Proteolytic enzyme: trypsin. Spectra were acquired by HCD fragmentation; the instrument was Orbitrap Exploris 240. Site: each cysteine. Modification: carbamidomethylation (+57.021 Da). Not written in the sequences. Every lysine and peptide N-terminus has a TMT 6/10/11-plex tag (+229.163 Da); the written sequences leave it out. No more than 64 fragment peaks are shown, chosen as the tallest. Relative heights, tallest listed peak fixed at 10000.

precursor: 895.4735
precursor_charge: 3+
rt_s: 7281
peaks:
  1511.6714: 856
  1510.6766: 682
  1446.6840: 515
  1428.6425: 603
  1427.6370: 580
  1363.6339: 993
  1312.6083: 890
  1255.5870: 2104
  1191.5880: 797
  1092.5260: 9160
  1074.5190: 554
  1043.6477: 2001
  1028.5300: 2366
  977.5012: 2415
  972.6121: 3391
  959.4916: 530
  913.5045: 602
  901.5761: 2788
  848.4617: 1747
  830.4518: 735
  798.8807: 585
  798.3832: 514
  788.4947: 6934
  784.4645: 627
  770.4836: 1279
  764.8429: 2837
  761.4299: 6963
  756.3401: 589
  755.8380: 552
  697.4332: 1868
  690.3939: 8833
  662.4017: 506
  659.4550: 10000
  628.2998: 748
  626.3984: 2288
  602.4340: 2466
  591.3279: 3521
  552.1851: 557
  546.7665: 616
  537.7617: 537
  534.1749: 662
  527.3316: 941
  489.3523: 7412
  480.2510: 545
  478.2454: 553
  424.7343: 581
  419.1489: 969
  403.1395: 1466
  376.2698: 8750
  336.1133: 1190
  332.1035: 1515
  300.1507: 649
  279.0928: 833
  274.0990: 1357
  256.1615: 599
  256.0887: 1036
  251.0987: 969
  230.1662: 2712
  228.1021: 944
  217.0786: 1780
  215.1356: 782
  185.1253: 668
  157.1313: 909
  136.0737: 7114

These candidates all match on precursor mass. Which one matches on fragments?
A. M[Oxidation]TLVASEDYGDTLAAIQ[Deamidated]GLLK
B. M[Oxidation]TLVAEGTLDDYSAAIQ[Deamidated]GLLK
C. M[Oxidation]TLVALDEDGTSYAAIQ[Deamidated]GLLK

A.

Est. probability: 0.99
Labelled peaks:
659.4550	y4
1092.5260	b8
690.3939	b4
376.2698	y1
489.3523	y2
136.0737	Y immonium
761.4299	b5
788.4947	y5
591.3279	b3
972.6121	y7
901.5761	y6
230.1662	whole tag
602.4340	y3
977.5012	b7
1028.5300	b8-CH4SO
626.3984	b4-CH4SO
1255.5870	b9
1043.6477	y8
697.4332	b5-CH4SO
217.0786	internal SE
848.4617	b6
332.1035	internal SED
403.1395	internal ASED
274.0990	internal GDT
336.1133	internal DYG
256.0887	internal GDT-H2O
1363.6339	b11-CH4SO
251.0987	internal DY-CO
527.3316	b3-CH4SO
157.1313	internal LA-CO
1312.6083	b10
1511.6714	b12-H2O iso1
279.0928	internal DY
1191.5880	b9-CH4SO
215.1356	internal TL
830.4518	b6-H2O
1510.6766	b12-H2O
185.1253	internal LA
300.1507	internal IQ[Deamidated]G
784.4645	b6-CH4SO
1428.6425	b11 iso1
913.5045	b7-CH4SO
256.1615	internal LAA
1427.6370	b11
1074.5190	b8-H2O
478.2454	b2
959.4916	b7-H2O
662.4017	a4